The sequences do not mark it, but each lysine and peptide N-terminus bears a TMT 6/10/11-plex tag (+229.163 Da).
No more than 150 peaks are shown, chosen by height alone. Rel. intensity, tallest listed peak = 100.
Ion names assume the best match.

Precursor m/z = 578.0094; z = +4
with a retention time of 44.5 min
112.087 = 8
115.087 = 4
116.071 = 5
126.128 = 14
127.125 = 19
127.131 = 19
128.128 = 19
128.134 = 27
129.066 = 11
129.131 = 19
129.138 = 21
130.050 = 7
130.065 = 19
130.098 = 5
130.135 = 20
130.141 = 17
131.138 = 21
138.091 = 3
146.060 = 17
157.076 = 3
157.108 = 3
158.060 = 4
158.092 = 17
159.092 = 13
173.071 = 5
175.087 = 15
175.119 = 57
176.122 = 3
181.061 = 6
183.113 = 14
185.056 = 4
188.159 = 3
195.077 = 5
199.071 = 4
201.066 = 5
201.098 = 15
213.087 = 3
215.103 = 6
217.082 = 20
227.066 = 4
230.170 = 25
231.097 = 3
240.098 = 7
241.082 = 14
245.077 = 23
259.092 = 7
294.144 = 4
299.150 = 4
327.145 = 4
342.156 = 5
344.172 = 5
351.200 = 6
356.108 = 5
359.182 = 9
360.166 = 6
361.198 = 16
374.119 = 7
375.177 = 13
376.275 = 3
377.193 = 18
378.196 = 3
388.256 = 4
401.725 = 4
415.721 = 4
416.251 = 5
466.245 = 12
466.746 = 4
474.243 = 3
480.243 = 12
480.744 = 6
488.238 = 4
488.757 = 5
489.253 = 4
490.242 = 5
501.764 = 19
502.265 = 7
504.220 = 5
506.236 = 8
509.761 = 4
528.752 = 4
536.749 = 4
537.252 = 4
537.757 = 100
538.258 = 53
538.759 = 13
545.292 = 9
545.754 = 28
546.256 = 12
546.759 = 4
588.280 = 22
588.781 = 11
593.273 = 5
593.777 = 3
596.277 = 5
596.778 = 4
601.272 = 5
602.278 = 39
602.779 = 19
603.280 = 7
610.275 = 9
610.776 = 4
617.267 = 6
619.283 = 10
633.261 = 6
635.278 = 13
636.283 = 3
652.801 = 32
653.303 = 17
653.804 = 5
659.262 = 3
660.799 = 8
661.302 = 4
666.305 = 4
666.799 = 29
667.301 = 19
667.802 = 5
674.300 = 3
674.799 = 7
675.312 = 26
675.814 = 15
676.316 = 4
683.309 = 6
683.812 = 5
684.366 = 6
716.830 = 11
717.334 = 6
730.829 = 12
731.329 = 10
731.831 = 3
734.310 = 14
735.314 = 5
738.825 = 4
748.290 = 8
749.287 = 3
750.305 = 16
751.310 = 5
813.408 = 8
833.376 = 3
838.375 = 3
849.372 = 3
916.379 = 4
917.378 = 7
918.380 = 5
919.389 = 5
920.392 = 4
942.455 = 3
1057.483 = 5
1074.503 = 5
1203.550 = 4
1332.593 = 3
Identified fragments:
mz,ion
112.087,imm(R-NH3)
126.128,tag reporter
127.125,tag reporter
127.131,tag reporter
128.128,tag reporter
128.134,tag reporter
129.131,tag reporter
129.138,tag reporter
130.135,tag reporter
130.141,tag reporter
131.138,tag reporter
157.108,y1-H2O
158.092,y1-NH3
159.092,imm(W)
175.119,y1
176.122,y1+i
215.103,internal VD
217.082,internal ED-CO
227.066,internal ED-H2O
230.170,cleaved tag
231.097,internal EE-CO
241.082,internal EE-H2O
245.077,internal ED
259.092,internal EE
351.200,b3²⁺
356.108,internal EED-H2O
359.182,y2-H2O
360.166,y2-NH3
374.119,internal EED
377.193,y2
378.196,y2+i
388.256,a1
415.721,b4²⁺
416.251,b1
480.243,b5²⁺
480.744,b5²⁺+i
506.236,y3
528.752,b6-H2O²⁺
537.757,b6²⁺
538.258,b6²⁺+i
538.759,b6²⁺+2i
545.292,b2
593.273,b7-H2O²⁺
593.777,b7-H2O²⁺+i
602.278,b7²⁺
602.779,b7²⁺+i
603.280,b7²⁺+2i
617.267,y4-H2O
635.278,y4
636.283,y4+i
666.799,b8²⁺
667.301,b8²⁺+i
667.802,b8²⁺+2i
684.366,b3-NH3
730.829,b9²⁺
731.329,b9²⁺+i
731.831,b9²⁺+2i
750.305,y5
751.310,y5+i
813.408,b4-NH3
849.372,y6
942.455,b5-NH3
1057.483,b6-NH3
1074.503,b6
1203.550,b7
1332.593,b8
Peptide call: WEREEDEEQVDEEW(+15.99)R (70%)
Precursor neutral mass: 2308.008 Da

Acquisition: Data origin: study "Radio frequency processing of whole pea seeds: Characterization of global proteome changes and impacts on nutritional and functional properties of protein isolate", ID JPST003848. The specimen is from Lathyrus oleraceus subsp. oleraceus. Yellow pea seeds were treated with radio frequency processing and the protein isolate was analysed by TMT-labelled global proteomics. Runs are fractions of two TMT plexes; the mixed conditions are labelled within each run. The sample: material: seed protein isolate. The protease used was trypsin. How were the spectra acquired? On Q Exactive, using HCD.